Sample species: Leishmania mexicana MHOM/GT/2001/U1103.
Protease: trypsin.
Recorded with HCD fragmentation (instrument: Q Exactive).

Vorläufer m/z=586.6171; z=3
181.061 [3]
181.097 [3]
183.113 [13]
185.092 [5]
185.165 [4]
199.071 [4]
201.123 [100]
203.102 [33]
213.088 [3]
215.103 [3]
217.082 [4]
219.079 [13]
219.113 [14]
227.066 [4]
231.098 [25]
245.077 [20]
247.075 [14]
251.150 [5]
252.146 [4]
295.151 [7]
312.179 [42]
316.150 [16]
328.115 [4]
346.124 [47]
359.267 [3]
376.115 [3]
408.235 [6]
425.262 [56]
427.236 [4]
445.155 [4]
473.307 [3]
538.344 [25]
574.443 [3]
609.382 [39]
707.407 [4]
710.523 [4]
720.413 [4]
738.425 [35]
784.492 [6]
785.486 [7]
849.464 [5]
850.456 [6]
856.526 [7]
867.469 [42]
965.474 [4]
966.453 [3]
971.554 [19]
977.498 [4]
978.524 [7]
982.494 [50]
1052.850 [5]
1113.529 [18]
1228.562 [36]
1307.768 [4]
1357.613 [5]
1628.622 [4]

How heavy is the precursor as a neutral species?
It is 1756.829 Da, since (m/z − 1.00728) × 3 gives that value.

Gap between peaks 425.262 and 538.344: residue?
The spacing of 113.082 matches leucine or isoleucine (L/I), whose residue mass is 113.084.

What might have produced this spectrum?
{"SLVTEDMDEEAILHR": "99%"}

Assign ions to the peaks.
* 183.11 = b2-H2O
* 201.12 = b2
* 203.10 = internal TE-CO
* 213.09 = internal TE-H2O
* 217.08 = internal ED-CO
* 219.08 = internal DM-CO
* 227.07 = internal ED-H2O
* 231.10 = internal TE
* 245.08 = internal ED
* 247.08 = internal DM
* 251.15 = internal LH
* 295.15 = y2-NH3
* 312.18 = y2
* 328.12 = internal TED-H2O
* 346.12 = internal TED
* 376.12 = internal EDM
* 408.24 = y3-NH3
* 425.26 = y3
* 445.16 = internal DEEA
* 538.34 = y4
* 609.38 = y5
* 720.41 = y6-H2O
* 738.43 = y6
* 849.46 = y7-H2O
* 867.47 = y7
* 965.47 = y8-NH3
* 982.49 = y8
* 1113.53 = y9
* 1228.56 = y10
* 1357.61 = y11
Likely interfering peptide: TVDAPTLNVLK/2 at m/z 585.84, with b3 316.15, y3 359.27, y4 473.31, y7 784.49